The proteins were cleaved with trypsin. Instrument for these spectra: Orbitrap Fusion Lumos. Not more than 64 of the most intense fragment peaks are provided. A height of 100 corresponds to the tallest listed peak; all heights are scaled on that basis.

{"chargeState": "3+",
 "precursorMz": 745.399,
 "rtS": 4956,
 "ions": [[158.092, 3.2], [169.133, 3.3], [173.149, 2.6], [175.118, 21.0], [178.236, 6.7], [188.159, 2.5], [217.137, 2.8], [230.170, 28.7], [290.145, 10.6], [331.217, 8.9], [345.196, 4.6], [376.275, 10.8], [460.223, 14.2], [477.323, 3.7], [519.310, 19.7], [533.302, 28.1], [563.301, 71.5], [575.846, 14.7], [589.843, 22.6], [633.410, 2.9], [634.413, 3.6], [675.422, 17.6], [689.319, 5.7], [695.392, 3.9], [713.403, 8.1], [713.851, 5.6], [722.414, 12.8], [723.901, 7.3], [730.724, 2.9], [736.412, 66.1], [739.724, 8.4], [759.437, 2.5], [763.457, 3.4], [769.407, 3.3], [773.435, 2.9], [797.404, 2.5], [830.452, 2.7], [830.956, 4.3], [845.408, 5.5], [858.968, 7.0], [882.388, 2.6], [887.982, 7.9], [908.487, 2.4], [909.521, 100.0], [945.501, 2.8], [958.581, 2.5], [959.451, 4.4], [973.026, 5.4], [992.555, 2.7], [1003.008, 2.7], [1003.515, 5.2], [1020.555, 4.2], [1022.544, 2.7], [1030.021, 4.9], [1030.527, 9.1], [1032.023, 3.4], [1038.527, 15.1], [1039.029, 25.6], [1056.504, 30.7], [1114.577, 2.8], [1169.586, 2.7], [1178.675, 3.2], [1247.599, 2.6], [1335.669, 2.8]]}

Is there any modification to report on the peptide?
Yes, it is modified: a TMT 6/10/11-plex tag on the N-terminus and a TMT 6/10/11-plex tag on K5.

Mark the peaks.
175.12 is y1; 290.15 is y2; 689.32 is y6; 845.41 is y8; 959.45 is y9; 1056.50 is y10; 1169.59 is y11; 887.98 is y14^2; 945.50 is y15^2; 345.20 is b1; 460.22 is b2; 533.30 is b5^2; 1178.68 is b6; 589.84 is b6^2; 695.39 is b8^2; 723.90 is b9^2; 773.44 is b10^2; 830.45 is b11^2; 858.97 is b12^2; 973.03 is b14^2; 1030.53 is b15^2; 158.09 is y1-NH3; 739.72 is precursor-NH3^3; 230.17 is intact tag; 830.96 is b11^2 13C

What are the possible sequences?
(+229.16)-DDFTK(+229.16)IPNGVNGVEDR
Estimated probability: 99%

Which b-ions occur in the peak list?
b1, b2, b5, b6, b8, b9, b10, b11, b12, b14 and b15.